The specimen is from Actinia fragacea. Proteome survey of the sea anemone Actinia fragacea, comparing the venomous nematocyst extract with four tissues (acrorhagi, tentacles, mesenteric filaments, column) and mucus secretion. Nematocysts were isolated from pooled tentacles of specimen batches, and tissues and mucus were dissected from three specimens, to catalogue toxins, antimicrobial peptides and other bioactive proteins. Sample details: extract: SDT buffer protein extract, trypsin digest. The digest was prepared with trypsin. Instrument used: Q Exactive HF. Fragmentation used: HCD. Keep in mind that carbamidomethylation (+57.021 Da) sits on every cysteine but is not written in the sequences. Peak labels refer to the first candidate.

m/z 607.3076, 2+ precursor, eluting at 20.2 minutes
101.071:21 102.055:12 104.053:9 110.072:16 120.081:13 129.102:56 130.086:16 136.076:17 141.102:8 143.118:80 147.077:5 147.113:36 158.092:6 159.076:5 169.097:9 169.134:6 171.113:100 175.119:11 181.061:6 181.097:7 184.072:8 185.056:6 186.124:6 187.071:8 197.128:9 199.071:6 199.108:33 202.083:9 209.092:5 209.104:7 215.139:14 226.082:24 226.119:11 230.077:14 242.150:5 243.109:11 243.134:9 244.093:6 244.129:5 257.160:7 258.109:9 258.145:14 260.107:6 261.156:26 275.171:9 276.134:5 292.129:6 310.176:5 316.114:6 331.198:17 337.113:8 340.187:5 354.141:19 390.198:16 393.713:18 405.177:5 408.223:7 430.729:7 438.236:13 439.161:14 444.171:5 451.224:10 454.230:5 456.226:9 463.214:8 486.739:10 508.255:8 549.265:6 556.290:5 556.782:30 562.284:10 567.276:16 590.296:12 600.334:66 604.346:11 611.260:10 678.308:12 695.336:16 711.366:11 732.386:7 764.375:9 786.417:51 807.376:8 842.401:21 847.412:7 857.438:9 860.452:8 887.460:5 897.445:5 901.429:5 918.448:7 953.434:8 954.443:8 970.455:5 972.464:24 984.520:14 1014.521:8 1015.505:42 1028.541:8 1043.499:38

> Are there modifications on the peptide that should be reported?
Nope.

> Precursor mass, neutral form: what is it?
First m/z − 1.00728, then × 2: 1212.601 Da.

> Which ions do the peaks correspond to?
147.113 (y1 +K), 261.156 (y3 +GG), 390.198 (y4 +E), 600.334 (y6 +PL), 857.438 (y8 +EQ), 972.464 (y9 +D), 486.739 (y9^2), 1043.499 (y10 +A), 171.113 (b2 +AV), 242.150 (b3 +A), 129.102 (y1-H2O), 130.086 (y1-NH3), 186.124 (y2-H2O), 244.129 (y3-NH3), 711.366 (y7-NH3), 143.118 (a2), 226.082 (EGG-H2O internal), 244.093 (EGG internal), 316.114 (ADE internal), 340.187 (PLE internal), 444.171 (ADEQ internal), 454.230 (PLEGG internal), 101.071 (Imm-Q), 102.055 (Imm-E)

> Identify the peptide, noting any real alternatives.
AVADEQPLEGGK (0.99)

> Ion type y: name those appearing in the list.
y1, y3, y4, y6, y8, y9 and y10.

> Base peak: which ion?
The peak at m/z 171.113 is the ion b2, which here means the first 2 residues (AV), charge 1+.

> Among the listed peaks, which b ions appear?
b2 and b3.